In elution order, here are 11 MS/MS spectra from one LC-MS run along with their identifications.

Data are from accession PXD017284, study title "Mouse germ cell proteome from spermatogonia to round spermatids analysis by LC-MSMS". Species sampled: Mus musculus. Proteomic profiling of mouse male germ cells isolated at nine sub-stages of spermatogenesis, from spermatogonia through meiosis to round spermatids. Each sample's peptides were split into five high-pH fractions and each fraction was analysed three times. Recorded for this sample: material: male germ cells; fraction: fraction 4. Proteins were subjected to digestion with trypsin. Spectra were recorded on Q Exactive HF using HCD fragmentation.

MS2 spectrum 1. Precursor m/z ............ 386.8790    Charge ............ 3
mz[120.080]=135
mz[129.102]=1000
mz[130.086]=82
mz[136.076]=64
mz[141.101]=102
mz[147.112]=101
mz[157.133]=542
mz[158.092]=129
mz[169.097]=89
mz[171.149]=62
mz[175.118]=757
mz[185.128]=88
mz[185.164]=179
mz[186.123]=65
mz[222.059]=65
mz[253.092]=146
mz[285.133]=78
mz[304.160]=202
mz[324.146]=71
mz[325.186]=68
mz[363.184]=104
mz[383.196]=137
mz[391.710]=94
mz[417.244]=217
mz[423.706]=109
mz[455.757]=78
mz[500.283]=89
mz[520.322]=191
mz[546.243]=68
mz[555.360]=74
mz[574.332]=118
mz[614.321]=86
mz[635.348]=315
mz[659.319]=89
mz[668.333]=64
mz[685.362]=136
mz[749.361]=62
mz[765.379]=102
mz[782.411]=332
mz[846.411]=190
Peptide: ALKPANM(ox)LER
Certainty: 0.99
Explained peaks:
- 157.13: a2
- 158.09: y1-NH3
- 175.12: y1
- 185.13: b2
- 304.16: y2
- 363.18: b7-NH3(2+)
- 391.71: y7-CH4SO(2+)
- 417.24: y3
- 423.71: y7(2+)
- 500.28: y4-CH4SO
- 614.32: y5-CH4SO
- 685.36: y6-CH4SO
- 749.36: y6
- 782.41: y7-CH4SO
- 846.41: y7

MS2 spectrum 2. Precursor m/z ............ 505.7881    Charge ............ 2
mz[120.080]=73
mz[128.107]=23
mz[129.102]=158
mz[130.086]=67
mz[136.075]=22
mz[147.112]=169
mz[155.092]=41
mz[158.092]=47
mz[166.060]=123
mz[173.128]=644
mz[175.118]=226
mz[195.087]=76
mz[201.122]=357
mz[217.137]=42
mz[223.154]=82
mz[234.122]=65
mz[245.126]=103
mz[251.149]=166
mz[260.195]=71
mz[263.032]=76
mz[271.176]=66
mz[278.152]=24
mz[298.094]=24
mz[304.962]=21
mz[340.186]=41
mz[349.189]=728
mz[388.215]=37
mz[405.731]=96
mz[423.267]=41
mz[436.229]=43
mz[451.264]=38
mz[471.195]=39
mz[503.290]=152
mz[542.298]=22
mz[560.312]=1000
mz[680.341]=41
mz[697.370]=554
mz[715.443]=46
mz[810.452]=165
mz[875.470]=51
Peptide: SIIHGGAISR
Certainty: 0.99
Explained peaks:
- 158.09: y1-NH3
- 173.13: a2
- 175.12: y1
- 195.09: int. HG
- 201.12: b2
- 223.15: int. IH-CO
- 245.13: y2-NH3
- 251.15: int. IH
- 340.19: y7-H2O(2+)
- 349.19: y7(2+)
- 405.73: y8(2+)
- 423.27: a4
- 451.26: b4
- 503.29: y5
- 542.30: y6-H2O
- 560.31: y6
- 680.34: y7-NH3
- 697.37: y7
- 810.45: y8

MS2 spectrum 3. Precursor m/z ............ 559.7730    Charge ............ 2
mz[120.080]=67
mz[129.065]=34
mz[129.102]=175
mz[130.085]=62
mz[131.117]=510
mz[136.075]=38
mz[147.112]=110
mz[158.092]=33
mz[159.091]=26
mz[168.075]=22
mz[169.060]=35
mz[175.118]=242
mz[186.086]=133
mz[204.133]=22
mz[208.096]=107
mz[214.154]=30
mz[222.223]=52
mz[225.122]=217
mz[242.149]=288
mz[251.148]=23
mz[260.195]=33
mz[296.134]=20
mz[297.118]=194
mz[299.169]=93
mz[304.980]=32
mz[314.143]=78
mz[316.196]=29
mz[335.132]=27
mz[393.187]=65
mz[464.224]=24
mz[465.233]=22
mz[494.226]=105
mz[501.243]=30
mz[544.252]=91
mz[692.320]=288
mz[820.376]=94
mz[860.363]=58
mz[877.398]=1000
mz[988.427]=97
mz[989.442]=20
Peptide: LQGQMPASMR
Certainty: 0.99
Explained peaks:
- 158.09: y1-NH3
- 175.12: y1
- 186.09: int. QG
- 214.15: a2
- 225.12: b2-NH3
- 242.15: b2
- 299.17: b3
- 314.14: int. QGQ
- 393.19: y3
- 464.22: y4
- 494.23: y9-H2O(2+)
- 544.25: y5-NH3
- 692.32: y6
- 820.38: y7
- 860.36: y8-NH3
- 877.40: y8
- 988.43: y9-NH3

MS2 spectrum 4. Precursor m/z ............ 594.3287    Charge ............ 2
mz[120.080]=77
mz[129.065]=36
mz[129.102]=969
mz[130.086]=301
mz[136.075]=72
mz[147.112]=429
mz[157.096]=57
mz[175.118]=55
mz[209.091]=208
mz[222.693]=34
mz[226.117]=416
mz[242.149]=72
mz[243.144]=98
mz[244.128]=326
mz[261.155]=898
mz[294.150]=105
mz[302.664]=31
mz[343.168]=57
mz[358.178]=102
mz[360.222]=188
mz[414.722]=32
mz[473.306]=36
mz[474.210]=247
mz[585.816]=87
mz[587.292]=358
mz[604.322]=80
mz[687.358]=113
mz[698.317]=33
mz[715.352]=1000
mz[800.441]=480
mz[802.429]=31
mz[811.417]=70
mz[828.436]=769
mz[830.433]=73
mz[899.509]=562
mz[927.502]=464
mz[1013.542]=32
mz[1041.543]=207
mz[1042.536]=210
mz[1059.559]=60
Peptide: RGEMLQLVNK
Certainty: 0.99
Explained peaks:
- 129.10: y1-H2O
- 130.09: y1-NH3
- 147.11: y1
- 242.15: int. LQ
- 243.14: y2-H2O
- 244.13: y2-NH3
- 261.16: y2
- 294.15: b5(2+)
- 343.17: b3
- 358.18: b6(2+)
- 360.22: y3
- 414.72: b7(2+)
- 473.31: y4
- 474.21: b4
- 585.82: prec-NH3(2+)
- 587.29: b5
- 687.36: a6
- 715.35: b6
- 800.44: a7
- 828.44: b7
- 899.51: a8
- 927.50: b8
- 1013.54: y9-H2O
- 1041.54: b9

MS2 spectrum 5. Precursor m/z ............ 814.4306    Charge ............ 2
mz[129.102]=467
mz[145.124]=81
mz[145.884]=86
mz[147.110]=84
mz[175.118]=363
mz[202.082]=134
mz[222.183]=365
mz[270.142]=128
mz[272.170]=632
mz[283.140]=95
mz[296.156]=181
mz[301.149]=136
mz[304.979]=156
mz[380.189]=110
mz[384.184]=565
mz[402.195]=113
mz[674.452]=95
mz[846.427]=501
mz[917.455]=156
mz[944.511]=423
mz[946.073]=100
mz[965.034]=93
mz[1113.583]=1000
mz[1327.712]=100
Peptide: NSVTLPVAPAQTSSQK
Certainty: 0.90
Explained peaks:
- 129.10: y1-H2O
- 147.11: y1
- 202.08: b2
- 283.14: b3-H2O
- 301.15: b3
- 384.18: b4-H2O
- 402.20: b4
- 846.43: y8
- 917.46: y9
- 1113.58: y11
- 1327.71: y13

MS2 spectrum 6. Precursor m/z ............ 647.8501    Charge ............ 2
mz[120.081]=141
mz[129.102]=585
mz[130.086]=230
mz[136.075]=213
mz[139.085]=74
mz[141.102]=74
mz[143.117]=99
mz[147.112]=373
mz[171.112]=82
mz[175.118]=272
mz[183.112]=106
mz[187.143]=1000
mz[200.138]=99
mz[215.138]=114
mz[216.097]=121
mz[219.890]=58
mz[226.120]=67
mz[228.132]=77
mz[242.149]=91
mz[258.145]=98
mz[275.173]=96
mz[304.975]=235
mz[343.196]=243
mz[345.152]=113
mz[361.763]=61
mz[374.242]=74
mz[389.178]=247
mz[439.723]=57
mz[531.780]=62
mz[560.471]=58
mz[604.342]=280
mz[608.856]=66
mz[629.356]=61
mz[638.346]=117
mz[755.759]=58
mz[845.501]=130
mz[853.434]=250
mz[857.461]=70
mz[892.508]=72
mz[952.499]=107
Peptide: TLQVSQYSLQK
Certainty: 0.99
Explained peaks:
- 129.10: y1-H2O
- 130.09: y1-NH3
- 136.08: imm. Y
- 147.11: y1
- 187.14: a2
- 200.14: int. QV-CO
- 215.14: b2
- 216.10: int. SQ
- 228.13: int. QV
- 242.15: int. LQ
- 258.15: y2-NH3
- 275.17: y2
- 343.20: b3
- 531.78: y9-H2O(2+)
- 638.35: y5
- 853.43: y7
- 952.50: y8

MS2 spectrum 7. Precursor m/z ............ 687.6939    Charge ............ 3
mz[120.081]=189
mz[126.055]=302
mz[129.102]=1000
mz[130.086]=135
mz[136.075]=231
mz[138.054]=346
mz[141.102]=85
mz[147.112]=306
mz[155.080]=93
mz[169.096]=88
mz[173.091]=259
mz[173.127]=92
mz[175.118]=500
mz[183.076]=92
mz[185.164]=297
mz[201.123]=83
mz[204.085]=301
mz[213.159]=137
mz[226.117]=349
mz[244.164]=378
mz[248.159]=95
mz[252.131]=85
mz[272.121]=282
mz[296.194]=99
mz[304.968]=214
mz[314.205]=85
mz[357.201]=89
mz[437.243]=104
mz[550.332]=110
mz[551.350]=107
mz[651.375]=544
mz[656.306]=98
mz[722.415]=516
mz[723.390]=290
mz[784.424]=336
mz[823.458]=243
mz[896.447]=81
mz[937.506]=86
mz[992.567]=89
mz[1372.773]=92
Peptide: EAALKPMPATNNTATLYVR
Certainty: 0.90
Explained peaks:
- 136.08: imm. Y
- 173.09: a2
- 175.12: y1
- 183.08: b2-H2O
- 272.12: b3
- 437.24: y3
- 550.33: y4
- 651.38: y5
- 722.42: y6
- 723.39: b7-H2O
- 823.46: y7
- 937.51: y8

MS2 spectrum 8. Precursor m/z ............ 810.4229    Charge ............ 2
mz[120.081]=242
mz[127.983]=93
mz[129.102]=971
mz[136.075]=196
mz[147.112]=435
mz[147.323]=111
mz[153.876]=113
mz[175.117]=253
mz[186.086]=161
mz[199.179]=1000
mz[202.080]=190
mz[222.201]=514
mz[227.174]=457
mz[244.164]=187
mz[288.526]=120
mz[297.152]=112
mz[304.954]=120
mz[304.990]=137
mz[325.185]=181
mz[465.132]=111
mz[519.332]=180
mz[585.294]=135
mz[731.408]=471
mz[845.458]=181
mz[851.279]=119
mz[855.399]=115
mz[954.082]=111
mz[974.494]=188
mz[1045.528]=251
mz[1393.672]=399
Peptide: ILSNFAENPDMLKK
Certainty: 0.99
Explained peaks:
- 120.08: imm. F
- 129.10: y1-H2O
- 147.11: y1
- 199.18: a2
- 202.08: int. SN
- 227.17: b2
- 519.33: y4
- 731.41: y6
- 845.46: y7
- 974.49: y8
- 1045.53: y9
- 1393.67: y12

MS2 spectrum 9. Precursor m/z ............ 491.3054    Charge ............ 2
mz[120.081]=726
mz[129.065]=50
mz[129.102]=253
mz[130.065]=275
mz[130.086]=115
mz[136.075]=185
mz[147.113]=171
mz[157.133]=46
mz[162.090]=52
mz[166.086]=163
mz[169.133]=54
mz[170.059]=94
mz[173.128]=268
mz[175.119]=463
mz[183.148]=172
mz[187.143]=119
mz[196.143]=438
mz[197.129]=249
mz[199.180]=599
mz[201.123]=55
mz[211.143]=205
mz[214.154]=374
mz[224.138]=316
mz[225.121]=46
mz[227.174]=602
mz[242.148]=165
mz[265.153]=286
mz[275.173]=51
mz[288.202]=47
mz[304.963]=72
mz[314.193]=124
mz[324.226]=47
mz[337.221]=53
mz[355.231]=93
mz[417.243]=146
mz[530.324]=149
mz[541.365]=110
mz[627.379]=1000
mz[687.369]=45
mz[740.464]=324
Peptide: QLLPLLER
Certainty: 0.99
Explained peaks:
- 175.12: y1
- 214.15: a2
- 224.14: b2-H2O
- 225.12: b2-NH3
- 242.15: b2
- 314.19: y5(2+)
- 324.23: int. LLP
- 337.22: b3-H2O
- 355.23: b3
- 417.24: y3
- 530.32: y4
- 627.38: y5
- 740.46: y6

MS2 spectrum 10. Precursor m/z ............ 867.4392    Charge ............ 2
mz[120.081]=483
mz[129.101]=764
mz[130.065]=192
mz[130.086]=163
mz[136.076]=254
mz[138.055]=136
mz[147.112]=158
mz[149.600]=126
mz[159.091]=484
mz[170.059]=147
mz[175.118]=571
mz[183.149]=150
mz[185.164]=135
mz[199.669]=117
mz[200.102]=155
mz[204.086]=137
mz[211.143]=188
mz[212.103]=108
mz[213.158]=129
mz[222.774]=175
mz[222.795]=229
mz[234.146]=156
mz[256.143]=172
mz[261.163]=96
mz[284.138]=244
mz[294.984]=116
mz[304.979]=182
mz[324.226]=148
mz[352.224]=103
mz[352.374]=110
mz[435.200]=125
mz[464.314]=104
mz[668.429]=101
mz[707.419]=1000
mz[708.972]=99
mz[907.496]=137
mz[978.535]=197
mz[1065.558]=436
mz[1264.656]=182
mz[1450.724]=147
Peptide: WPWAQSAAEPPPAGLR
Certainty: 0.90
Explained peaks:
- 159.09: imm. W
- 175.12: y1
- 200.10: int. AQ
- 256.14: a2
- 284.14: b2
- 707.42: y7
- 907.50: y9
- 978.54: y10
- 1065.56: y11
- 1264.66: y13
- 1450.72: y14

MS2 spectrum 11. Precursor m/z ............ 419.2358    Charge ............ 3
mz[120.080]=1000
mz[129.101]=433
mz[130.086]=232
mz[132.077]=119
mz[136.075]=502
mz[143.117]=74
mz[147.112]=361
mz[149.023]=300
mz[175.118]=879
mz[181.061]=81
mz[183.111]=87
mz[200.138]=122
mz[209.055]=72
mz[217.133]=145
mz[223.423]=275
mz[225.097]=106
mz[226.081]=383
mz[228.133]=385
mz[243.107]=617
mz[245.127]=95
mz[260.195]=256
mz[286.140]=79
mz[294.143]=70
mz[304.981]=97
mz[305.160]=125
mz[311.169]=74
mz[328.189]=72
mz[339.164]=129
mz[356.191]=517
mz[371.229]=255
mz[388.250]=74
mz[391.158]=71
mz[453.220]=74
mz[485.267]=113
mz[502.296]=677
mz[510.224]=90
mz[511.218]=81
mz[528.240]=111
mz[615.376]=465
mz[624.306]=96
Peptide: QNLDGLLNQLK
Certainty: 0.99
Explained peaks:
- 129.10: y1-H2O
- 130.09: y1-NH3
- 147.11: y1
- 200.14: int. NL-CO
- 225.10: b2-H2O
- 226.08: b2-NH3
- 228.13: int. NL
- 243.11: b2
- 260.20: y2
- 286.14: int. LDG
- 339.16: b3-NH3
- 356.19: b3
- 371.23: y3-NH3
- 388.25: y3
- 485.27: y4-NH3
- 502.30: y4
- 510.22: b5-H2O
- 528.24: b5
- 615.38: y5